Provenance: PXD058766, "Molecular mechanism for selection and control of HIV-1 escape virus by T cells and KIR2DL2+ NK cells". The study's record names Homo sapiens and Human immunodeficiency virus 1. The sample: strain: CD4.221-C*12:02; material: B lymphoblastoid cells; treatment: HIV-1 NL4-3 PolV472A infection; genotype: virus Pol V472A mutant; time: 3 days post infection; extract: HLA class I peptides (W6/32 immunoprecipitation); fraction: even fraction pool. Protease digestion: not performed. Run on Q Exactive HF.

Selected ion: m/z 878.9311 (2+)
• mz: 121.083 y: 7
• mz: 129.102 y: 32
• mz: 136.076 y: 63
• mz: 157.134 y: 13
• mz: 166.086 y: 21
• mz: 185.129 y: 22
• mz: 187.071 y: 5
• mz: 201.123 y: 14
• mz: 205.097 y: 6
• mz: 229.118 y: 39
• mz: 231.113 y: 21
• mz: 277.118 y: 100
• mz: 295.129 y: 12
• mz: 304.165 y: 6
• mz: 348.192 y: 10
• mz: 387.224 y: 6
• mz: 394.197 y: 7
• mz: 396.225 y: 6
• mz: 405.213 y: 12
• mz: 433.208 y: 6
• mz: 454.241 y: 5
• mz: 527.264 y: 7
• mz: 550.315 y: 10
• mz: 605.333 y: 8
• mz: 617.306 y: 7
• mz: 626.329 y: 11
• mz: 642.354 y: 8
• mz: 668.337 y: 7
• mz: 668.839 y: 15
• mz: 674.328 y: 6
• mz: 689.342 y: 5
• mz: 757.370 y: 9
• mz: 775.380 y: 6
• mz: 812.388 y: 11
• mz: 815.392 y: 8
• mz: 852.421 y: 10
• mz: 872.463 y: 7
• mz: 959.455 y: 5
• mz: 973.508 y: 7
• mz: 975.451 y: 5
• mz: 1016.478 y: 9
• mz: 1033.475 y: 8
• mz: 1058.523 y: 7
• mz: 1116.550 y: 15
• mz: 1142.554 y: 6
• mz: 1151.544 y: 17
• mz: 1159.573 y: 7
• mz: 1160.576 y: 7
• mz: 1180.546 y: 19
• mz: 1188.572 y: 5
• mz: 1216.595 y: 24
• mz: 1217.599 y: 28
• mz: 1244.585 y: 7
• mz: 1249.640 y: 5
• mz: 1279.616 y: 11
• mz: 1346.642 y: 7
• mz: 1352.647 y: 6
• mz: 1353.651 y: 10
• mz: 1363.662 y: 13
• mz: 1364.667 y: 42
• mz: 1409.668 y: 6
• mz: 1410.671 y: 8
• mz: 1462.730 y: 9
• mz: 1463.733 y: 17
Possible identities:
- IAYGPNGKATGEGFVEF - secure
Modifications: none | Theoretical neutral mass: 1755.8468 Da | Precursor error: +0.5 ppm | Explained intensity: 56% | Cleavages seen: 10 of 16 | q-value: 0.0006 | Source protein: RNA-binding protein 12 (RBM12, Q9NTZ6) | Protein's organism: Homo sapiens | Neutral mass: 1755.848 Da
Peak assignments: immonium Y 136.076 | a(2) 157.134 | y(1) 166.086 | b(2) 185.129 | internal-GE 187.071 | internal-VE-CO 201.123 | internal-GF 205.097 | internal-VE 229.118 | y(2)-H2O 277.118 | y(2) 295.129 | internal-GFV 304.165 | b(3) 348.192 | y(3) 394.197 | b(4) 405.213 | internal-EGFV 433.208 | b(9) 872.463 | b(10) 973.508 | b(12)-NH3 1142.554 | b(12) 1159.573 | b(12) isotope 1160.576 | b(13) 1216.595 | b(13) isotope 1217.599 | b(14)-NH3 1346.642 | y(13) 1352.647 | y(13) isotope 1353.651 | b(14) 1363.662 | y(14) 1409.668 | y(14) isotope 1410.671 | b(15) 1462.730